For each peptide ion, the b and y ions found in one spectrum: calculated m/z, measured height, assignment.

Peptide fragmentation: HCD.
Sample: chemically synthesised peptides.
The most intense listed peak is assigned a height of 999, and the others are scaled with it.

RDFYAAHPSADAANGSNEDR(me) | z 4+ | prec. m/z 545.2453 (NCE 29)
189.135: 100 <y1>
274.127: 10 <y4++>
304.162: 120 <y2>
317.643: 20 <y5++>
346.154: 10 <y6++>
403.175: 30 <y7++>
419.204: 10 <b3>
431.204: 100 <b7++>
433.204: 190 <y3>
515.567: 40 <b15+++>
523.246: 80 <b9++>
547.247: 430 <y4>
558.765: 50 <b10++>
582.267: 10 <b4>
616.278: 779 <b11++>
634.279: 150 <y5>
651.797: 999 <b12++>
653.304: 50 <b5>
687.315: 460 <b13++>
691.301: 220 <y6>
724.341: 150 <b6>
744.337: 60 <b14++>
772.847: 90 <b15++>
798.854: 30 <y16++>
805.344: 130 <y7>
861.400: 280 <b7>

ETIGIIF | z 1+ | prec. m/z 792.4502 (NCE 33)
231.098: 170 <b2>
279.170: 230 <y2>
344.182: 120 <b3>
401.203: 999 <b4>
514.287: 310 <b5>

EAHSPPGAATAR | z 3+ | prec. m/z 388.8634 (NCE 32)
175.119: 519 <y1>
209.624: 20 <y4++>
246.156: 330 <y2>
261.619: 50 <b5++>
310.145: 20 <b6++>
322.180: 30 <y7++>
338.146: 260 <b3>
347.204: 829 <y3>
418.241: 979 <y4>
425.178: 430 <b4>
489.278: 440 <y5>
522.231: 160 <b5>
546.299: 999 <y6>
643.352: 230 <y7>
676.305: 180 <b7>
747.342: 80 <b8>

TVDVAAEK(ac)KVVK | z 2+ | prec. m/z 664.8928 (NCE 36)
147.113: 152 <y1>
201.123: 525 <b2>
246.181: 102 <y2>
316.150: 999 <b3>
345.250: 68 <y3>
415.219: 85 <b4>
422.269: 51 <y7++>
457.787: 102 <y8++>
473.345: 152 <y4>
507.321: 34 <y9++>
564.835: 85 <y10++>
643.450: 186 <y5>
772.493: 186 <y6>
843.530: 406 <y7>
914.567: 576 <y8>
1013.635: 136 <y9>
1083.604: 34 <b10>
1128.662: 406 <y10>

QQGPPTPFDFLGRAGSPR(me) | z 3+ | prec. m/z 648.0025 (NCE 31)
189.135: 30 <y1>
257.124: 70 <b2>
314.146: 20 <b3>
487.780: 200 <y9++>
501.278: 10 <y5>
545.294: 20 <y10++>
618.828: 50 <y11++>
667.354: 999 <y12++>
717.878: 160 <y13++>
766.404: 779 <y14++>
814.931: 360 <y15++>
843.442: 959 <y16++>
907.471: 10 <y17++>

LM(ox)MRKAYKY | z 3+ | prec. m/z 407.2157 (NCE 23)
182.081: 210 <y1>
261.127: 50 <b2>
274.638: 20 <b4++>
310.176: 30 <y2>
336.689: 20 <y5++>
338.685: 40 <b5++>
374.204: 60 <b6++>
414.740: 50 <y6++>
455.736: 20 <b7++>
473.239: 40 <y3>
480.260: 779 <y7++>
519.783: 440 <b8++>
544.277: 50 <y4>
548.268: 20 <b4>
553.778: 999 <y8++>
672.372: 30 <y5>
747.400: 10 <b6>
910.464: 40 <b7>

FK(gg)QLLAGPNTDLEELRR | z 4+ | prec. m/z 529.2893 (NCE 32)
175.119: 80 <y1>
222.656: 20 <y3++>
287.177: 20 <y4++>
316.182: 20 <b4++>
372.724: 10 <b5++>
390.214: 40 <b2>
408.242: 180 <b6++>
414.886: 230 <y10+++>
433.893: 60 <y11+++>
444.304: 20 <y3>
465.754: 50 <y7++>
516.278: 150 <y8++>
518.272: 110 <b3>
573.299: 280 <y9++>
621.826: 470 <y10++>
631.356: 340 <b4>
650.338: 649 <b11++>
685.855: 999 <y12++>
702.389: 40 <y5>
742.397: 80 <y13++>
744.440: 70 <b5>
815.473: 60 <y6>
872.499: 20 <b7>

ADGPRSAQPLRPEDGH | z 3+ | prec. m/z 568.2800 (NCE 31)
156.077: 932 <y1>
213.098: 466 <y2>
460.733: 133 <y8++>
554.221: 67 <y5>
575.310: 133 <b11++>
655.316: 67 <b7>
681.847: 200 <y12++>
745.871: 932 <b14++>
774.382: 999 <b15++>
783.374: 399 <b8>
920.458: 133 <y8>

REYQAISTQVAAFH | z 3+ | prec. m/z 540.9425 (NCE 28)
156.077: 360 <y1>
289.140: 210 <b4++>
303.145: 180 <y2>
324.659: 190 <b5++>
336.677: 20 <y6++>
374.182: 150 <y3>
381.201: 80 <b6++>
387.201: 50 <y7++>
424.717: 130 <b7++>
430.717: 30 <y8++>
445.219: 350 <y4>
449.214: 40 <b3>
475.241: 10 <b8++>
539.270: 20 <b9++>
544.288: 340 <y5>
577.273: 270 <b4>
588.804: 40 <b10++>
624.323: 20 <b11++>
648.310: 999 <b5>
672.346: 130 <y6>
761.394: 410 <b6>
773.394: 110 <y7>
848.426: 130 <b7>
860.426: 310 <y8>
949.474: 50 <b8>
973.510: 30 <y9>
1077.532: 80 <b9>